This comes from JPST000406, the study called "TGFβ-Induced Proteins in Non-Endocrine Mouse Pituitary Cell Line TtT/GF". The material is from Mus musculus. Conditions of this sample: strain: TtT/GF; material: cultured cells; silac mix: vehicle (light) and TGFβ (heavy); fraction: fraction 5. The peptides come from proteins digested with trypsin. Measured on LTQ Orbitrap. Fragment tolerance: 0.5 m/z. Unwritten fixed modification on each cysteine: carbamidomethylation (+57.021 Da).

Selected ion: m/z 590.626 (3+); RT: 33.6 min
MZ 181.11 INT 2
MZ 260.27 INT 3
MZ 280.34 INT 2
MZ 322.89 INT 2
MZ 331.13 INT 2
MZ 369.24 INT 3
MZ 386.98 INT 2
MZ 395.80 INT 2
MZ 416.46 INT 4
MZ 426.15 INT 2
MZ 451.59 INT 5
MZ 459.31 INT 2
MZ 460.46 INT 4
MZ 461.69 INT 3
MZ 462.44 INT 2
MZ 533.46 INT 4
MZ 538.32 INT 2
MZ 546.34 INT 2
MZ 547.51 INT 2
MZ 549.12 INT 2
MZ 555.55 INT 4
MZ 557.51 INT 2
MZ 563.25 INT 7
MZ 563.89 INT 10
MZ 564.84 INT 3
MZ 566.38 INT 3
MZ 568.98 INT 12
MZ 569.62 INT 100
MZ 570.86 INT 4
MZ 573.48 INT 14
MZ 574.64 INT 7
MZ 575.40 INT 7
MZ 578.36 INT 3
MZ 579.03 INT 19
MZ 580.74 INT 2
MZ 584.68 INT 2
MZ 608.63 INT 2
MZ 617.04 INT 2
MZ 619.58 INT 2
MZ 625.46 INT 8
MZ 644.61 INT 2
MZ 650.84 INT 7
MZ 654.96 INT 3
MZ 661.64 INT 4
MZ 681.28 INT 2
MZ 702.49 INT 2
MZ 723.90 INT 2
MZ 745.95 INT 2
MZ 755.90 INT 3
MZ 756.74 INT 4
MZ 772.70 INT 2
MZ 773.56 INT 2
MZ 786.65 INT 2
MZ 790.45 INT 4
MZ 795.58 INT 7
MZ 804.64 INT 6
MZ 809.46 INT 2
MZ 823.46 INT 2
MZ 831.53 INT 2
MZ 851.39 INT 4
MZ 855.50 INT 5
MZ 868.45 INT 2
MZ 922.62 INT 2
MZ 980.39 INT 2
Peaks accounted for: 260.27: b2 | 462.44: y3 | 533.46: y4 | 555.55: b9(2+) | 654.96: b11(2+) | 661.64: y5 | 755.90: y12(2+) | 790.45: y6 | 804.64: y13(2+) | 851.39: b7
Leading candidate: R[+6.0201]PAEDM[+15.9949]EEEQAFK[+6.0201]R[+6.0201] 99%
Elemental formula: C54[13C]18H114N22O27S
Theoretical neutral mass: 1768.8548 Da
Backbone bonds with an ion: 7 of 13
Order taken from the database: A3-E7, F12-R14